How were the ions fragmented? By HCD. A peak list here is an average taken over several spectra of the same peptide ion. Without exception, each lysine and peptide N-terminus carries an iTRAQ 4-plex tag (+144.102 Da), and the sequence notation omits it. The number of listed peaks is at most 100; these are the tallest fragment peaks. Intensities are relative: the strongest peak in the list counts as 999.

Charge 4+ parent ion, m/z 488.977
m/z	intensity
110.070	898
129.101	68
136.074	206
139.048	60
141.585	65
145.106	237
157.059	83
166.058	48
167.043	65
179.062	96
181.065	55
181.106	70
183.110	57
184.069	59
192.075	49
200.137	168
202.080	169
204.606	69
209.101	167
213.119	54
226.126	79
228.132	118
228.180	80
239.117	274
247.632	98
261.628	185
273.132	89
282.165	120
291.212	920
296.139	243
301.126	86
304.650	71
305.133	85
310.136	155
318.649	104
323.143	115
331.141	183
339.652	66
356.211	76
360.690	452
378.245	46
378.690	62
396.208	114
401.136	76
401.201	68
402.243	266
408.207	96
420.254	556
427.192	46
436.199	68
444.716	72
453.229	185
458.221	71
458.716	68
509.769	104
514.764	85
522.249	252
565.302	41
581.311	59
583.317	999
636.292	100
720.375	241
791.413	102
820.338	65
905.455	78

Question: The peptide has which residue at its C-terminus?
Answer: Lysine (K).

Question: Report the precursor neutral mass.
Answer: The value is 1951.879 Da, the product of (m/z − 1.00728) and 4.

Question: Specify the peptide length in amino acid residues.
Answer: 14 residues long.

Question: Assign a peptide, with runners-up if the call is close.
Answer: HGS[+79.9663]NNSNINAHYEK (0.98)

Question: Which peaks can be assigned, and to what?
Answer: 110.070 is immonium H, 136.074 is immonium Y, 141.585 is b1++, 145.106 is intact tag, 181.106 is internal-AH-CO, 184.069 is internal-NS-H2O, 200.137 is internal-NI-CO, 202.080 is internal-NS, 204.606 is b3-H3PO4++, 209.101 is internal-AH, 228.132 is internal-NI, 261.628 is b4-H3PO4++, 273.132 is internal-HY-CO, 282.165 is b1, 291.212 is y1, 301.126 is internal-HY, 318.649 is b5-H3PO4++, 323.143 is internal-NAH, 360.690 is y4++, 396.208 is y5++, 402.243 is y2-H2O, 408.207 is b3-H3PO4, 420.254 is y2, 444.716 is y6-NH3++, 453.229 is y6++, 509.769 is y7++, 522.249 is b4-H3PO4, 565.302 is y3-H2O, 583.317 is y3, 636.292 is b5-H3PO4, 720.375 is y4, 791.413 is y5, 905.455 is y6